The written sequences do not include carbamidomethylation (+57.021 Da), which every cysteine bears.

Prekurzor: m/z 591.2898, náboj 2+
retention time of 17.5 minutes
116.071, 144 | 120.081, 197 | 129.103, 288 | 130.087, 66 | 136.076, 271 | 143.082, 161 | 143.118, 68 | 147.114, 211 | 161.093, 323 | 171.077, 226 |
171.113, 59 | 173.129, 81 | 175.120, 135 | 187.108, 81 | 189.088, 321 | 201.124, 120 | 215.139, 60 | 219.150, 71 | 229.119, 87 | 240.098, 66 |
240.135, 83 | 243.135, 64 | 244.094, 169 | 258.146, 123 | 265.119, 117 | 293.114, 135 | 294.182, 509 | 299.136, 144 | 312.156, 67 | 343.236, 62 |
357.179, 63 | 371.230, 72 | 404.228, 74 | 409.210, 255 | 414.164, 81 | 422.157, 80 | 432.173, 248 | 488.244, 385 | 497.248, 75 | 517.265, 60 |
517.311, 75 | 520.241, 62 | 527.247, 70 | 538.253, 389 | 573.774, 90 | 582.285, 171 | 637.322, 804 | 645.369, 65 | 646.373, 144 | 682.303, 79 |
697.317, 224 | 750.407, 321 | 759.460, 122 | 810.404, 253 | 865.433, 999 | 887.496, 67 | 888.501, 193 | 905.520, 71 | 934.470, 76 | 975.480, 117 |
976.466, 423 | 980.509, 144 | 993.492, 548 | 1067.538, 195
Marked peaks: 147.114 (y1), 294.182 (y2), 409.210 (y3), 538.253 (y4), 637.322 (y5), 750.407 (y6), 865.433 (y7), 993.492 (y8), 497.248 (y8++), 189.088 (b2), 432.173 (b4), 129.103 (y1-H2O), 130.087 (y1-NH3), 520.241 (y4-H2O), 975.480 (y8-H2O), 976.466 (y8-NH3), 488.244 (y8-H2O++), 171.077 (b2-H2O), 299.136 (b3-H2O), 414.164 (b4-H2O), 527.247 (b5-H2O), 161.093 (a2), 582.285 (precursor-H2O++), 229.119 (int DI), 244.094 (int QD), 357.179 (int QDI), 120.081 (immonium F)
Peptide candidates:
  STQDIVEDFK (secure)
Chemical formula: C51H80N12O20
Calculated monoisotopic mass: 1180.5612 Da
Intensity explained: 65%
Cleavages seen: 8 of 9
Likely also present: ISGLIYEETR/2 at m/z 590.82, with 175.120 (y1), 201.124 (b2), 258.146 (b3), 371.230 (b4), 697.317 (y5), 810.404 (y6), 980.509 (y8), 1067.538 (y9)

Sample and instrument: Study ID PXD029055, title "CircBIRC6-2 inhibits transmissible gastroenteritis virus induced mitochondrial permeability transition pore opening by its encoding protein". Organism of origin: Sus scrofa domesticus. Conditions of this sample: strain: IPEC-J2; material: cells; genotype: overexpression of Flag-BIRC6-236aa; treatment: TGEV infection; dose: 1 MOI; time: 12 h after infection; extract: IgG control immunoprecipitate. Proteins were proteolysed with trypsin. Instrument = Orbitrap Fusion Lumos; fragmentation = HCD.